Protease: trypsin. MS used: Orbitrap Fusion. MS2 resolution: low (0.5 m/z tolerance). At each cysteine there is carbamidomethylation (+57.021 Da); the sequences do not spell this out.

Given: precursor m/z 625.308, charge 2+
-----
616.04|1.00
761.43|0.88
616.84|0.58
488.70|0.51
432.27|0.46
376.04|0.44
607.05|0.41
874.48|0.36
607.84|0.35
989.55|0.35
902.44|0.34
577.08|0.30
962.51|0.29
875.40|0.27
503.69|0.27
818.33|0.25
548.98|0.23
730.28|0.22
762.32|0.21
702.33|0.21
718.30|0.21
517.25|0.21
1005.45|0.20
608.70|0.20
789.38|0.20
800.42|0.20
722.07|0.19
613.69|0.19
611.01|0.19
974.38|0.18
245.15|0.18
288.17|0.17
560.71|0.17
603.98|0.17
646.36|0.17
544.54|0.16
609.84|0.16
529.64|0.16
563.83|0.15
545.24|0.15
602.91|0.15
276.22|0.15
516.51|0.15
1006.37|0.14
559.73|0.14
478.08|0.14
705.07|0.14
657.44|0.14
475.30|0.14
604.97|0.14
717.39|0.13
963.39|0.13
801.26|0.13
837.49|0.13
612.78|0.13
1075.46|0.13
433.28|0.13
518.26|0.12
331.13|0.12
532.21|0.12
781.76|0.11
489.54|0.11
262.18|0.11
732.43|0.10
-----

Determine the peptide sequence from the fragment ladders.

Precursor: m/z 625.308; charge: 2+; neutral mass: 1248.601 Da.

From the C-terminus, the y series, with water plus one proton (19.018) as its origin:
y2 276.22: +257.20 = possibly A + W, or C(+57.02) + P, or E + K/Q, or R + T (order not shown)
y ion 432.27: +156.05 = possibly R, or G + V (order not shown)
y ion 545.24: +112.97 = L/I
y ion 646.36: +101.12 = T
y ion 761.43: +115.07 = D
y ion 874.48: +113.05 = L/I
y ion 1005.45: +130.97 = M
Last y -> MH+ (whole peptide): 244.16 = possibly D + E, or F + P, or L/I + M, or M(+15.99) + P (order not shown)

b ions, from the N-terminus, starting at a proton (1.007):
b2 245.15: +244.14 = possibly D + E, or F + P, or L/I + M, or M(+15.99) + P (order not shown)
b3 376.04: +130.89 = M
b ion 818.33: +442.29 = an unresolved gap
b ion 974.38: +156.05 = possibly R, or G + V (order not shown)
b ion 1075.46: +101.08 = T
Interval from the last b ion to the full peptide (MH+ less H2O): 156.14 = R

Partial sequence: [244.14]MLDTL[156.05]TR. Each L may be isoleucine.

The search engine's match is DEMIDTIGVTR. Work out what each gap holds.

244.14 = DE (calculated 244.070)
156.05 = GV (calculated 156.090)
Peptide mass: 1248.602 Da (calculated).

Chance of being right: 0.99
Fragment assignments: precursor-H2O++ (616.04), y7 (761.43), y4 (432.27), b3 (376.04), y8 (874.48), b7 (818.33), y7 13C (762.32), y9 (1005.45), b7-H2O (800.42), b9 (974.38), b2 (245.15), y6 (646.36), y5 (545.24), y2 (276.22), y9 13C (1006.37), b7-H2O 13C (801.26), b10 (1075.46), y4 13C (433.28)